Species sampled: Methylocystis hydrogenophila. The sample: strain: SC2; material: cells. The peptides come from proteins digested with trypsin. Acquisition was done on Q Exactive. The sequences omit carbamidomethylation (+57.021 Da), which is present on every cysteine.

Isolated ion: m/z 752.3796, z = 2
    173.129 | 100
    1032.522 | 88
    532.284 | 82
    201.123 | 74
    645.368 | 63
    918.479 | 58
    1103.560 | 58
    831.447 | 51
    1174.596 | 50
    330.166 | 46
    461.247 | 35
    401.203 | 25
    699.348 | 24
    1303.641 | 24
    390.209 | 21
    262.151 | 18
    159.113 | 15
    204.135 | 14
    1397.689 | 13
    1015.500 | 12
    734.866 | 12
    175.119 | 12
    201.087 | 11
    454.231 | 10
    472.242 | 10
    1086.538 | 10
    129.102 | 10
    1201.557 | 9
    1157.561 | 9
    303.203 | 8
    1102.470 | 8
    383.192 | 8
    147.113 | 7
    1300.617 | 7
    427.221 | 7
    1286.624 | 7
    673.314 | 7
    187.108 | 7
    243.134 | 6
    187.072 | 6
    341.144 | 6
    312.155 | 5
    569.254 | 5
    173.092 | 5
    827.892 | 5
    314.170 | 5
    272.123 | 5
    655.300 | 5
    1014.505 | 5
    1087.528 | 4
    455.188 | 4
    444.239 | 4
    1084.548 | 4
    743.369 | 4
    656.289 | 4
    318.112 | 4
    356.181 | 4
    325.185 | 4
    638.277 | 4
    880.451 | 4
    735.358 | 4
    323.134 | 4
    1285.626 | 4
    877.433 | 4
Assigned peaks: y1 +R 175.12; y2 +S 262.15; y3 +Q 390.21; y4 +A 461.25; y5 +A 532.28; y6 +I 645.37; y7 +W 831.45; y8 +S 918.48; y9 +N 1032.52; y10 +A 1103.56; y11 +A 1174.60; y12 +E 1303.64; b2 +SL 201.12; b3 +E 330.17; b4 +A 401.20; b5 +A 472.24; b7 +NS 673.31; y9-H2O 1014.51; y9-NH3 1015.50; y10-NH3 1086.54; y11-NH3 1157.56; y12-H2O 1285.63; y12-NH3 1286.62; b3-H2O 312.16; b4-H2O 383.19; b5-H2O 454.23; b6-NH3 569.25; b7-H2O 655.30; b7-NH3 656.29; a2 173.13; prec-H2O++ 743.37; EA-CO internal 173.09; EA internal 201.09; LE internal 243.13; EAA internal 272.12; LEA internal 314.17
Putative peptide: SLEAANSWIAAQSR
Certainty: secure
Calculated monoisotopic mass: 1502.7478 Da; Order not shown by the fragments: S1-L2